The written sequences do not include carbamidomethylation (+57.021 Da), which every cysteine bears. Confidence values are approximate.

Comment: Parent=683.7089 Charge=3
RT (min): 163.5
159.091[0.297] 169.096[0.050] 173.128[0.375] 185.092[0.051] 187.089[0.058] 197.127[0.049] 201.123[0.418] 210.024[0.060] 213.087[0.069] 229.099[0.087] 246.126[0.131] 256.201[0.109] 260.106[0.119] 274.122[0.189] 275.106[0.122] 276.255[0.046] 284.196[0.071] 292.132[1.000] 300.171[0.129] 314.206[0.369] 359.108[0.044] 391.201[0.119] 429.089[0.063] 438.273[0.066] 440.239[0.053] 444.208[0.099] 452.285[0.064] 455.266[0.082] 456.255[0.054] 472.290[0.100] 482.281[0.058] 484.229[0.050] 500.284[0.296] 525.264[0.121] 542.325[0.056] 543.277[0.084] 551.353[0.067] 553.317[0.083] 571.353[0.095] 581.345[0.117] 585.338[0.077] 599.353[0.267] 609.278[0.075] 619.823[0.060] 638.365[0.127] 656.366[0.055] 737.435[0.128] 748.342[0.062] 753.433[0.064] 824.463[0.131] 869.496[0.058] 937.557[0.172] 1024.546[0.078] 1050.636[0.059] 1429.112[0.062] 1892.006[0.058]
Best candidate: SLLWVGPALLFSTTTAVCL
Chance of being right: 99%
Precursor mass error: +1.6 ppm | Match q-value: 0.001 | Cleavage: one end was not made by the enzyme | Order not shown by the fragments: S1-L2, F11-A16, C18-L19
Peaks accounted for:
159.091[0.297][imm W] 169.096[0.050][int. PA] 173.128[0.375][a2] 185.092[0.051][?] 187.089[0.058][?] 197.127[0.049][?] 201.123[0.418][b2] 210.024[0.060][?] 213.087[0.069][?] 229.099[0.087][?] 246.126[0.131][?] 256.201[0.109][?] 260.106[0.119][int. VC] 274.122[0.189][y2-H2O] 275.106[0.122][?] 276.255[0.046][?] 284.196[0.071][?] 292.132[1.000][y2] 300.171[0.129][int. LW] 314.206[0.369][b3] 359.108[0.044][?] 391.201[0.119][y3] 429.089[0.063][?] 438.273[0.066][?] 440.239[0.053][?] 444.208[0.099][?] 452.285[0.064][?] 455.266[0.082][?] 456.255[0.054][?] 472.290[0.100][a4] 482.281[0.058][b4-H2O] 484.229[0.050][?] 500.284[0.296][b4] 525.264[0.121][?] 542.325[0.056][?] 543.277[0.084][?] 551.353[0.067][?] 553.317[0.083][?] 571.353[0.095][?] 581.345[0.117][b5-H2O] 585.338[0.077][?] 599.353[0.267][b5] 609.278[0.075][?] 619.823[0.060][?] 638.365[0.127][b6-H2O] 656.366[0.055][b6] 737.435[0.128][?] 748.342[0.062][?] 753.433[0.064][b7] 824.463[0.131][b8] 869.496[0.058][?] 937.557[0.172][b9] 1024.546[0.078][?] 1050.636[0.059][b10] 1429.112[0.062][?] 1892.006[0.058][?]

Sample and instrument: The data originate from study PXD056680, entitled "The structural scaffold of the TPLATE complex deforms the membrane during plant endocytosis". Organism of origin: Arabidopsis thaliana. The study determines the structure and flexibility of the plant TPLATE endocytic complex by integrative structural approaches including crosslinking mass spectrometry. Protein digestion was performed with trypsin.